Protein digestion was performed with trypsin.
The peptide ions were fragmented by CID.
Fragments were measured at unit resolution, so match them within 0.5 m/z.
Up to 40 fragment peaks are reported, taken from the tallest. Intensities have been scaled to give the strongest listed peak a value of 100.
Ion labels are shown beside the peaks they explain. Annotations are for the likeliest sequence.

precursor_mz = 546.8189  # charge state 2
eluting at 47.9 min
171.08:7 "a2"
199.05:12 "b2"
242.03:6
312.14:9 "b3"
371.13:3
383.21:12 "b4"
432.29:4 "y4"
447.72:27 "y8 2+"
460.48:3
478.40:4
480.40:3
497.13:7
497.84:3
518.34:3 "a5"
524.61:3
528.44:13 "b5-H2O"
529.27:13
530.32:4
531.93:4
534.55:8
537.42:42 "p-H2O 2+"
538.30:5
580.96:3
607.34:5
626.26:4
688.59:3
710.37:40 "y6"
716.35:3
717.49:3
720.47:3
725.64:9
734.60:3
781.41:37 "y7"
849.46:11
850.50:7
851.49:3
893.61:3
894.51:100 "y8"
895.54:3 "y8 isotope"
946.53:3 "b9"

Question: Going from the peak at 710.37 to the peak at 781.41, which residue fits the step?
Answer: Peak-to-peak difference 71.04; matches alanine (A), residue mass 71.04.

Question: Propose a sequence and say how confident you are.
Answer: VVIAYDALTK - 99%

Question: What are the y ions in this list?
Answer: y4, y6, y7 and y8.

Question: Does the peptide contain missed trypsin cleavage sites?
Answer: No missed sites.

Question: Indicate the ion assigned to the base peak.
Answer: That's y8 at m/z 894.51, in other words the last 8 residues (IAYDALTK), charge 1+.